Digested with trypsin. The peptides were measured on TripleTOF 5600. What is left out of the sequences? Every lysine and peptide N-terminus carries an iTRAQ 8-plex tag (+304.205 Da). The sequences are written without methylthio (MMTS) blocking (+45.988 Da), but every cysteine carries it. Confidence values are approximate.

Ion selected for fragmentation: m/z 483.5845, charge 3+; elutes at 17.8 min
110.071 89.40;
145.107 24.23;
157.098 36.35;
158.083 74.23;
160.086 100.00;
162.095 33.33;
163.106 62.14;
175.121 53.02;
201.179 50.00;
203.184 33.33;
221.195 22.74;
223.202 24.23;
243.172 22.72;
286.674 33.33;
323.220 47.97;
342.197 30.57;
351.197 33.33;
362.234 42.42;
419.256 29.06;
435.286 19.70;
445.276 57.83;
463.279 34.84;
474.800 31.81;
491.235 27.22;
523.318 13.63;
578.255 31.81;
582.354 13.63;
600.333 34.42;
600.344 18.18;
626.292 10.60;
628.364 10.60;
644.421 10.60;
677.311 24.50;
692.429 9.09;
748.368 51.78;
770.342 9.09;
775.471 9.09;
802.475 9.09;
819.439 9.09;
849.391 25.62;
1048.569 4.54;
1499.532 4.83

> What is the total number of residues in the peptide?
11 residues.

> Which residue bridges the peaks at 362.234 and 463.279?
They sit 101.045 apart, and that matches threonine (T) (residue mass 101.048).

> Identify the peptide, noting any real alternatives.
GTHTAVSSNDR 99%

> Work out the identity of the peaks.
175.121 [y(1)]; 578.255 [y(5)]; 677.311 [y(6)]; 748.368 [y(7)]; 849.391 [y(8)]; 362.234 [b(1)]; 463.279 [b(2)]; 600.344 [b(3)]; 351.197 [b(4)(2+)]; 445.276 [b(2)-18]; 342.197 [b(4)-18(2+)]; 435.286 [a(2)]; 110.071 [immonium H]